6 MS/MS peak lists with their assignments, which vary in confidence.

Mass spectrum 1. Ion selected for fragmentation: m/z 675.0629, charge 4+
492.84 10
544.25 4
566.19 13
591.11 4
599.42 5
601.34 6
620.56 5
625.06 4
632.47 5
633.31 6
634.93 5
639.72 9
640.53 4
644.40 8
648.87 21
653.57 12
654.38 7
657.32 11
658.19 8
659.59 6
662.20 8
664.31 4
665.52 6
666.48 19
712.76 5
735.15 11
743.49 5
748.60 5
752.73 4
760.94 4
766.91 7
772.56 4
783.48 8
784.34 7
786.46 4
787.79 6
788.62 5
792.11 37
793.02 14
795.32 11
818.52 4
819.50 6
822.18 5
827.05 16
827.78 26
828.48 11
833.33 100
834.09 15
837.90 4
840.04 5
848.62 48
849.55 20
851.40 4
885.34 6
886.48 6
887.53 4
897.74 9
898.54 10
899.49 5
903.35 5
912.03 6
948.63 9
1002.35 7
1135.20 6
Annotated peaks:
b5	544.25
y13^3+	566.19
y10^2+	653.57
y5	657.32
y11^2+	735.15
y6	786.46
y12^2+	792.11
y19^3+	795.32
b14^2+	827.78
y20^3+	833.33
y13^2+	848.62
b8-H2O	885.34
y14^2+	897.74
b8	903.35
y15^2+	948.63
b9	1002.35
y18^2+	1135.20
Plausible peptides: {"SLNNDEETVLNYFDEKEFHPEK": "very high"}
Molecular formula: C119H173N29O43
Mass error: -0.6 ppm

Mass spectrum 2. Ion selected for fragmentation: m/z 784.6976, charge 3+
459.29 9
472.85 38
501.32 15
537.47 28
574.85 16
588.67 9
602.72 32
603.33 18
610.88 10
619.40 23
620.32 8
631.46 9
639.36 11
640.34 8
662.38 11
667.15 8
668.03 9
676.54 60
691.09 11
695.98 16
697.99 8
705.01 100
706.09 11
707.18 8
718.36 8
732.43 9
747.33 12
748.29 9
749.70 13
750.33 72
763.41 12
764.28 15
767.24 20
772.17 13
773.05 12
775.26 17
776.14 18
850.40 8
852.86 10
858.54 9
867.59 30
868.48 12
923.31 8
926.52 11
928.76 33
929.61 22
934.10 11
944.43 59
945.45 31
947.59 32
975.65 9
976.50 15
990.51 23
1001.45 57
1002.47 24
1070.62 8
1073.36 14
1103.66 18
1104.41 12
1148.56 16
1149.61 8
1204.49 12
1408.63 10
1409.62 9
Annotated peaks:
y6	619.40
y6 iso1	620.32
y7	747.33
b16-H2O^2+ or y8-H2O	858.54
b16^2+	867.59
b21^2+	1103.66
Plausible peptides: {"SINSESQNVDTSLTEKNDEGGK": "low"}

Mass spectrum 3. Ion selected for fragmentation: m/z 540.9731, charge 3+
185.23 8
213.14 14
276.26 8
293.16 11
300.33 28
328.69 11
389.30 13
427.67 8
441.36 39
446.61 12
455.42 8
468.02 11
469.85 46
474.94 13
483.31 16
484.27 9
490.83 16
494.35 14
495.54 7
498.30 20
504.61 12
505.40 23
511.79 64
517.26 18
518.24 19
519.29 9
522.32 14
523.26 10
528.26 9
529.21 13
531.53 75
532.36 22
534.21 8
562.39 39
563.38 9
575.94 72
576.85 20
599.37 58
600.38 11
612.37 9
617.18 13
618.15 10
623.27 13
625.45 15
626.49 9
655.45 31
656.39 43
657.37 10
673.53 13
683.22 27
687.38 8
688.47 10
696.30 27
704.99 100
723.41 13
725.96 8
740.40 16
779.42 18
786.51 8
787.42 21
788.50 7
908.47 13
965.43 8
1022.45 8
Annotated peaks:
a2 or b4^2+	185.23
b2	213.14
y2	276.26
y5^2+	300.33
y6^2+	328.69
y3	389.30
y8^2+	441.36
y9^2+	469.85
b10^2+	483.31
b5	498.30
y10^2+	505.40
b11^2+	511.79
y11^2+	562.39
y5	599.37
y5 iso1	600.38
b6	612.37
y13^2+	655.45
y6	656.39
y6 iso1	657.37
b14^2+	673.53
y14^2+	704.99
b8	740.40
b10	965.43
b11	1022.45
Plausible peptides: {"VIVGENAGPQGPIITR": "very high"}
Molecular formula: C71H121N21O22
Mass error: -1.3 ppm

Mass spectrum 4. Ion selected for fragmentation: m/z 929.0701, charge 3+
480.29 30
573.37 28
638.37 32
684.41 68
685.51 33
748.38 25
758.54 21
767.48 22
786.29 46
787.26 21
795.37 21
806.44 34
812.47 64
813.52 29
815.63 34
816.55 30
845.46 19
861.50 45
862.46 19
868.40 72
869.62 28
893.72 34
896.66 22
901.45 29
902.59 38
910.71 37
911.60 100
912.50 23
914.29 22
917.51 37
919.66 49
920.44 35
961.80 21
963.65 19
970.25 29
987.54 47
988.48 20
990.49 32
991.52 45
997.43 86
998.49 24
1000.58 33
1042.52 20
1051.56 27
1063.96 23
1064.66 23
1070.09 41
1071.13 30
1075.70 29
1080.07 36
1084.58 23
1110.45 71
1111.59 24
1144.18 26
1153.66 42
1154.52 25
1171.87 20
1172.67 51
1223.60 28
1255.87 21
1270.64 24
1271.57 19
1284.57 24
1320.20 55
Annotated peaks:
y4	480.29
b6	573.37
y6	684.41
y6 iso1	685.51
b14^2+	758.54
b8	786.29
b8 iso1	787.26
y7-NH3	795.37
y7	812.47
y7 iso1	813.52
b9	901.45
y8	911.60
y8 iso1	912.50
b18^2+	987.54
y17^2+	1000.58
b19-H2O^2+	1042.52
b19^2+	1051.56
b20^2+	1080.07
b21^2+	1153.66
y11	1270.64
y11 iso1	1271.57
b23^2+	1284.57
b24^2+	1320.20
Plausible peptides: {"IEGDGTNVDEEDQLDDEVQGFDFAK": "high"}
Molecular formula: C117H173N29O50
Mass error: -0.0 ppm
Organism: Magallana gigas

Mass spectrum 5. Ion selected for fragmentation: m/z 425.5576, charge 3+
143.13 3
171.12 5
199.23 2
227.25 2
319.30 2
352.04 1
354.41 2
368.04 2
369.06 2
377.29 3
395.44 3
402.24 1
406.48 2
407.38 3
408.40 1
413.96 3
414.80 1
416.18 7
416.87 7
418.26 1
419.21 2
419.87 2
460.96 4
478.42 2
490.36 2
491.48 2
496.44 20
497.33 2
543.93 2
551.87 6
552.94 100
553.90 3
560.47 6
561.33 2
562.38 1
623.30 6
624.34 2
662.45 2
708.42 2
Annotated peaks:
a2	143.13
b2	171.12
y3	377.29
y8^2+	496.44
y9^2+	552.94
Plausible peptides: {"AVIDKEEISDR": "high"}
Molecular formula: C53H91N15O21
Mass error: -0.3 ppm

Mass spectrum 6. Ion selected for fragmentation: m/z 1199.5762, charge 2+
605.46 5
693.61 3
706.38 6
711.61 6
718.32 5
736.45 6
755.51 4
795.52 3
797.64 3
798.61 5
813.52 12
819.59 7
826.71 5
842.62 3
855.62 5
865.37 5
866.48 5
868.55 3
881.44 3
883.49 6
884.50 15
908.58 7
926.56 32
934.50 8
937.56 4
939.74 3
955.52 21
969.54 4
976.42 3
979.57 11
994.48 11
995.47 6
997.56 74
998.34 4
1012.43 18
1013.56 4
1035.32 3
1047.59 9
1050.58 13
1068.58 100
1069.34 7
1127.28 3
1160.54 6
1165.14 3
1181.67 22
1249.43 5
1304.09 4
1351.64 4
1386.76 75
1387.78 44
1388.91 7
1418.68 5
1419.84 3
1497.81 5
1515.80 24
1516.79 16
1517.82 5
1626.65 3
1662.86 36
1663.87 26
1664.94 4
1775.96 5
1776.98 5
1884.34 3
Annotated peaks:
y6	706.38
b7-H2O	718.32
b7	736.45
y7	819.59
a8	855.62
b8-H2O	865.37
b8	883.49
y8	934.50
b9-H2O	994.48
b9	1012.43
b9 iso1	1013.56
y9	1047.59
y19^2+	1068.58
b12	1351.64
y12	1386.76
y12 iso1	1387.78
y13-H2O	1497.81
y13	1515.80
y13 iso1	1516.79
y14	1662.86
y14 iso1	1663.87
Plausible peptides: {"VYDSGTIFEPEILDITDDDLK": "very high"}
Molecular formula: C107H164N22O40
Mass error: -4.0 ppm

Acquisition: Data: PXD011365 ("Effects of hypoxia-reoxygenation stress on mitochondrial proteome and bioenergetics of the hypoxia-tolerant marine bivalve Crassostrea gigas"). The analysed material came from Magallana gigas. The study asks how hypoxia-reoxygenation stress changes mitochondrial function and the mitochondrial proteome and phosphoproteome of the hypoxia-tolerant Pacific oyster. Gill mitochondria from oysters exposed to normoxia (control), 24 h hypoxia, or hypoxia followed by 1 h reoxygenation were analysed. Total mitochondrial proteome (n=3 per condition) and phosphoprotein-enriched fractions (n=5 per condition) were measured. The digest was prepared with trypsin. Fragment masses are of low resolution, good to about 0.5 m/z.